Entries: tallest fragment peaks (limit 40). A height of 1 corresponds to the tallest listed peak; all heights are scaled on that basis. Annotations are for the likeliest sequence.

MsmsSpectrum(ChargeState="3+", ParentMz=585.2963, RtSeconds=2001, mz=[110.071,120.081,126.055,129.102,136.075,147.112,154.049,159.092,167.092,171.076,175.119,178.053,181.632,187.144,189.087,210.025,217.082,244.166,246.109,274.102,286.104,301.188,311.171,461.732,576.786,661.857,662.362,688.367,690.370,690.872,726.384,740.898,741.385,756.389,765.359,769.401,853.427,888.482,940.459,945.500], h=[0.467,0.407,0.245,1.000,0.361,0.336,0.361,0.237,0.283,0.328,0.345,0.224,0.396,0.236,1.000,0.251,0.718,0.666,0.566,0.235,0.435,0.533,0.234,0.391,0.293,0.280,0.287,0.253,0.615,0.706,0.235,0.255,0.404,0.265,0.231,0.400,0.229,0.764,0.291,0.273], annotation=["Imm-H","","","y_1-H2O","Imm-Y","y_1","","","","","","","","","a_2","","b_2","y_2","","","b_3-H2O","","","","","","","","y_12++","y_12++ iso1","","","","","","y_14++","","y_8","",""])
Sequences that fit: {"SESAPSLH[Carbamidomethyl]PYSPLSPK": "35%", "other": "65%"}

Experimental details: organism=Mus musculus. Sample details: material: keratinocytes; genotype: Cre-inducible TurboID-MAP3K1 transgenic. The peptides result from digestion with trypsin. For these measurements the instrument was Orbitrap Eclipse and fragmentation was done by HCD.